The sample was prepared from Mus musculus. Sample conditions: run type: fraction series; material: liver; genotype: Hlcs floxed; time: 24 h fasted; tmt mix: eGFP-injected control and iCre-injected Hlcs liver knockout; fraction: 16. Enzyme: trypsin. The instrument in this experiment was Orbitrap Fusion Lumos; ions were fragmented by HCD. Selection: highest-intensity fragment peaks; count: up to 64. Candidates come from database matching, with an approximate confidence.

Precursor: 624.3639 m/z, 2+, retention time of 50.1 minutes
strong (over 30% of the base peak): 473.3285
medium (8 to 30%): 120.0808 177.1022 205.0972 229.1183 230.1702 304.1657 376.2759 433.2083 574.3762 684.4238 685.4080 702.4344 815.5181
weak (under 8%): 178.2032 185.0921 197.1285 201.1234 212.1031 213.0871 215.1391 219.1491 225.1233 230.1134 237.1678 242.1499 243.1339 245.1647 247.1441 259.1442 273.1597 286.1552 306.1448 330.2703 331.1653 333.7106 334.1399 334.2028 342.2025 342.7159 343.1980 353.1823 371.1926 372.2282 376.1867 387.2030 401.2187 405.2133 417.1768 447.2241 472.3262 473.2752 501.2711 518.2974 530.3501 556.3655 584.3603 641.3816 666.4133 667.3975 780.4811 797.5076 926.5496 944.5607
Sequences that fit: {"GFVEIQTPK[TMT6plex]": "99%"}
Modifications: a TMT 6/10/11-plex tag on K9; Elemental formula: C55[13C]4H95N12[15N]O16; Calculated monoisotopic mass: 1246.7124 Da; Matched intensity: 86%; Bond coverage: 7 of 8; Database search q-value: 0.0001; Precursor neutral mass: 1246.713 Da; Order taken from the database: G1-F2
Peaks accounted for: 376.2759: y1, 473.3285: y2, 574.3762: y3, 702.4344: y4, 815.5181: y5, 944.5607: y6, 205.0972: b2, 304.1657: b3, 433.2083: b4, 556.3655: y3-H2O, 684.4238: y4-H2O, 685.4080: y4-NH3, 342.7159: y4-H2O^2, 797.5076: y5-H2O, 926.5496: y6-H2O, 286.1552: b3-H2O, 177.1022: a2, 405.2133: a4, 201.1234: int(VE-CO), 212.1031: int(QT-H2O), 215.1391: int(EI-CO), 219.1491: int(FV-CO), 225.1233: int(EI-H2O), 229.1183: int(VE), 230.1134: int(QT), 242.1499: int(IQ), 243.1339: int(EI), 247.1441: int(FV), 342.2025: int(VEI), 343.1980: int(IQT), 353.1823: int(EIQ-H2O), 371.1926: int(EIQ), 376.1867: int(FVE), 120.0808: imm(F), 230.1702: tag ion